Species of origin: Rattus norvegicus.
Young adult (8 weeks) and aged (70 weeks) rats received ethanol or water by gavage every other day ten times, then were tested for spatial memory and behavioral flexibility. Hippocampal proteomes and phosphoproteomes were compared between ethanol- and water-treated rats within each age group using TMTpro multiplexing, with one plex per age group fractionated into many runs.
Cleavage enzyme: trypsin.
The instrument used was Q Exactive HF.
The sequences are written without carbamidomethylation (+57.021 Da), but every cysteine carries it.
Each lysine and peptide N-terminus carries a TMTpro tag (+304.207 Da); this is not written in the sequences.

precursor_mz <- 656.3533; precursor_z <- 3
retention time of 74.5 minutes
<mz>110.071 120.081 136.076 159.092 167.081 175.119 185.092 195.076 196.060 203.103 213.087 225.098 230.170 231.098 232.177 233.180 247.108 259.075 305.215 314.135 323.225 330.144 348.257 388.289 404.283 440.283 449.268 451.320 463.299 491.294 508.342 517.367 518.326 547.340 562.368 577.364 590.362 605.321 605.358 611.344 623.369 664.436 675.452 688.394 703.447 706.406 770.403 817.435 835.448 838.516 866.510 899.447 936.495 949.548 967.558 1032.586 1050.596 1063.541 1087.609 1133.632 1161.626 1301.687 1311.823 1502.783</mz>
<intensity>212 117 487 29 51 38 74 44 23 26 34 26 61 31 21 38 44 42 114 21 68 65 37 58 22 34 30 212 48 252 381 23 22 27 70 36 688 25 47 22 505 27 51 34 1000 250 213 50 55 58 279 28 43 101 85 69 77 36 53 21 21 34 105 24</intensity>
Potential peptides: {"WVIYTTEM[Oxidation]N[Deamidated]GK": "99%"}
Formula: C77[13C]14H141N15[15N]4O26S; Theoretical neutral mass: 1966.0367 Da; Precursor error: +0.7 ppm; Matched intensity: 76%; Bond coverage: 10 of 10; Observed mass: 1966.038 Da; Residues whose order the peaks leave open: none
Ions assigned:
- 136.08: Imm-Y
- 159.09: Imm-W
- 185.09: int(TT-H2O)
- 203.10: int(TT)
- 213.09: int(TE-H2O)
- 231.10: int(TE)
- 305.22: whole tag
- 451.32: y1
- 463.30: a1
- 491.29: b1
- 508.34: y2
- 562.37: a2
- 590.36: b2
- 605.36: y3-H2O
- 623.37: y3
- 675.45: a3
- 703.45: b3
- 706.41: y4-CH4SO
- 770.40: y4
- 835.45: y5-CH4SO
- 838.52: a4
- 866.51: b4
- 899.45: y5
- 936.50: y6-CH4SO
- 949.55: b5-H2O
- 967.56: b5
- 1050.60: b6-H2O